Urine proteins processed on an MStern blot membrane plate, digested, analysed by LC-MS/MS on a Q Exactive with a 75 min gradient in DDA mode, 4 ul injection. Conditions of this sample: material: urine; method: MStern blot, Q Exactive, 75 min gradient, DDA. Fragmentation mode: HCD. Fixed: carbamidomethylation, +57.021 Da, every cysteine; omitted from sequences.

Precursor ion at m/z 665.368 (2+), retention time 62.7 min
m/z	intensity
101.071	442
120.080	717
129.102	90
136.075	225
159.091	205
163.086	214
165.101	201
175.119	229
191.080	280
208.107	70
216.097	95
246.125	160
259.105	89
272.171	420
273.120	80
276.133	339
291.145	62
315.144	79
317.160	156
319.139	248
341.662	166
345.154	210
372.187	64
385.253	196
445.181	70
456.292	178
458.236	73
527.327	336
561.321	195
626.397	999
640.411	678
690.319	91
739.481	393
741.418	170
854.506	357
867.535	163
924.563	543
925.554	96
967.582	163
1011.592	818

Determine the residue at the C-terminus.
R, that is, arginine.

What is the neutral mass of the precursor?
Result 1328.721 Da; calc: (m/z − 1.00728) × 2.

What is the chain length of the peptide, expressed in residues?
The peptide has 12 residues.

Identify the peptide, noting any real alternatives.
(+43.01)-FQSGQVLAALPR
Confidence: confident
Other possibilities: none in contention

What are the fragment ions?
101.071 [immonium Q], 120.080 [immonium F], 163.086 [a1], 175.119 [y1], 191.080 [b1], 216.097 [QS internal], 272.171 [y2], 273.120 [QSG internal], 291.145 [a2], 319.139 [b2], 372.187 [SGQV internal], 385.253 [y3], 445.181 [b4-18], 456.292 [y4], 527.327 [y5], 561.321 [y11-18(2+)], 640.411 [y6], 690.319 [b6], 739.481 [y7], 867.535 [y8], 924.563 [y9], 1011.592 [y10]

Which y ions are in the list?
y1, y2, y3, y4, y5, y6, y7, y8, y9 and y10.

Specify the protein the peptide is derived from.
Carboxypeptidase B2 (CPB2, Q96IY4), residues 23 to 34.